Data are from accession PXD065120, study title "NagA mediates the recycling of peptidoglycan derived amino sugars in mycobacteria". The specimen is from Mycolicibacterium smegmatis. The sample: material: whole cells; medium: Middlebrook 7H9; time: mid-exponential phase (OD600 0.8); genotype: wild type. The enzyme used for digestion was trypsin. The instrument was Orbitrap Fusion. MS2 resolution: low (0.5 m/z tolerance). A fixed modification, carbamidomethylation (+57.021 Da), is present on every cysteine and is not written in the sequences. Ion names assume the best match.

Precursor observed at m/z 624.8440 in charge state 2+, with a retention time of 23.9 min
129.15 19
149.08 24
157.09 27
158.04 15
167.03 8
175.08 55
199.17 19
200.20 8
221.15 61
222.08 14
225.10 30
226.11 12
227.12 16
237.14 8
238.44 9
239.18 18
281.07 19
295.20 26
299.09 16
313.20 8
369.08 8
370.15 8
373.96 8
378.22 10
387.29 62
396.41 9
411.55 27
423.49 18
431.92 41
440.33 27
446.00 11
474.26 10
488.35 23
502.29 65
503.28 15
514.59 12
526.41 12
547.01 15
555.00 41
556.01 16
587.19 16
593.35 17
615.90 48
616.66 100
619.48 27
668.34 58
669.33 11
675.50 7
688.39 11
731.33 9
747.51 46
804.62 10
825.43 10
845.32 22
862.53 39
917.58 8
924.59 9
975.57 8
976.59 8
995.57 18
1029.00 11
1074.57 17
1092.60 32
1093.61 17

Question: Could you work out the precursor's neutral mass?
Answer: 1247.673 Da. Working: subtract the proton mass 1.00728 from the m/z, then multiply by 2.

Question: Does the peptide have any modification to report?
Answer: No, nothing to report.

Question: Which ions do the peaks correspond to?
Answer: a1 = 129.15 | y1-H2O = 157.09 | y1 = 175.08 | b2-NH3 = 237.14 | y3 = 387.29 | b8^2 = 431.92 | y4 = 502.29 | y4 13C = 503.28 | y10^2 = 547.01 | parent-H2O^2 = 615.90 | y6 = 688.39 | b7 = 747.51 | y7 = 825.43 | b8-NH3 = 845.32 | b8 = 862.53 | y8 = 924.59 | b9 = 975.57 | y9 = 995.57 | b10 = 1074.57 | y10 = 1092.60 | y10 13C = 1093.61

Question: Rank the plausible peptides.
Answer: RPAVHADDLVR (prob. 99%)

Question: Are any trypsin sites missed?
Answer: Missed sites: 0.